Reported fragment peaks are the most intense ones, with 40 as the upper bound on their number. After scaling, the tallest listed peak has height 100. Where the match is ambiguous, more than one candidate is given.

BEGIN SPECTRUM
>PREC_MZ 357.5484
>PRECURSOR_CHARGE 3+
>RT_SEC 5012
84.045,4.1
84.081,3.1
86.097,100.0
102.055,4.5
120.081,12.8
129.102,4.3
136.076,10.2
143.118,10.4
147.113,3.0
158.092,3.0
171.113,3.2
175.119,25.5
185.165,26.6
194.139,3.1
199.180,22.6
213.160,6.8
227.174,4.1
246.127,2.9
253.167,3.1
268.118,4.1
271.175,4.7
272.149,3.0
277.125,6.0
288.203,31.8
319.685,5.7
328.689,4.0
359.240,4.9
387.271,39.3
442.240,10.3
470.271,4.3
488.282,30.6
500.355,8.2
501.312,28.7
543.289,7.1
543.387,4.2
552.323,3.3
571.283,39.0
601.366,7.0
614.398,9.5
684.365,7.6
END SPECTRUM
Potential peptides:
  LRDGEIVLR: confident
Mods: none | Molecular formula: C46H83N15O14 | Calculated mass: 1069.6244 Da | Intensity explained: 64% | Backbone bonds with an ion: 5 of 8 | Observed mass: 1069.623 Da | Stretches of unproven order: L1-G4
Fragment matches: 175.12: y1; 288.20: y2; 387.27: y3; 194.14: y3++; 500.36: y4; 442.24: b4; 571.28: b5; 684.37: b6; 158.09: y1-NH3; 271.18: y2-NH3; 470.27: y8-H2O++; 253.17: b2-NH3; 543.29: a5; 185.17: internal-IV-CO; 213.16: internal-IV; 84.05: imm(E-H2O); 86.10: imm(L/I); 102.06: imm(E)

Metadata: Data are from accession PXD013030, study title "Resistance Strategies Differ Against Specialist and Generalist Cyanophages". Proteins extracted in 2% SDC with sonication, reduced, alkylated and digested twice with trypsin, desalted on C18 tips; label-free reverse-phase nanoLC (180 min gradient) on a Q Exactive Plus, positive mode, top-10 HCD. The sample: organism: Synechococcus; treatment: uninfected. Proteins were proteolysed with trypsin. The data were collected using HCD fragmentation.